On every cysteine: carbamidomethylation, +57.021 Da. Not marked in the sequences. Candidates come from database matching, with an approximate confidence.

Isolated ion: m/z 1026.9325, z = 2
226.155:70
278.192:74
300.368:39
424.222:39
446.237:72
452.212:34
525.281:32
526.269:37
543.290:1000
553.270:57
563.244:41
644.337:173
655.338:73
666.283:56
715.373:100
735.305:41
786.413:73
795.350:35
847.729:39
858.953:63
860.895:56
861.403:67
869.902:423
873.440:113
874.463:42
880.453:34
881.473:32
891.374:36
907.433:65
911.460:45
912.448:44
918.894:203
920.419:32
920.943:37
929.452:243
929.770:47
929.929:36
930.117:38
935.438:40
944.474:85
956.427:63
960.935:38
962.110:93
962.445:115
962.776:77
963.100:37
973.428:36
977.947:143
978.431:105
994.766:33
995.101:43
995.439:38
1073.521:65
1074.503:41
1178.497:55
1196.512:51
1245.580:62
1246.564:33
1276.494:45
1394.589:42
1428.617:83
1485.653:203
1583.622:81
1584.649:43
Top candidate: ESPGVGGGS(+79.97)GDEASAATPPSSR
Certainty: 0.99
Modified residues: phosphorylation on S9
Matched intensity: 55%
Bond coverage: 12 of 21
Species: Homo sapiens
Observed mass: 2051.850 Da
Order not shown by the fragments: E1-S2, P3-V5, G8-S9, G10-D11, P19-R22
Fragment ions:
m/z 543.29: y(5)
m/z 869.90: y(20)-H3PO4^2
m/z 918.89: y(20)^2
m/z 1485.65: y(17)-H3PO4
m/z 644.34: y(6)
m/z 977.95: prec-H3PO4^2
m/z 873.44: y(9)
m/z 715.37: y(7)
m/z 944.47: y(10)
m/z 1428.62: y(16)-H3PO4
m/z 1583.62: y(17)
m/z 786.41: y(8)
m/z 446.24: y(4)
m/z 1073.52: y(11)
m/z 1245.58: y(13)
m/z 735.31: y(15)^2
m/z 526.27: y(5)-NH3
m/z 452.21: b(5)-H2O
m/z 525.28: y(5)-H2O

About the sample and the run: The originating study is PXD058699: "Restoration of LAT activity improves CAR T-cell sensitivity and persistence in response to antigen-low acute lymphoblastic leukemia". Derived from Homo sapiens. Experimental condition: strain: Jurkat (CD22BBz CAR clone) co-incubated with NALM6; material: cells; time: 15 min co-incubation; extract: phosphopeptides (TiO2 and Fe-NTA enrichment); fraction: high pH fraction 6. For digestion, trypsin was used. The mass spectrometer used was Q Exactive HF-X, with HCD as the fragmentation method.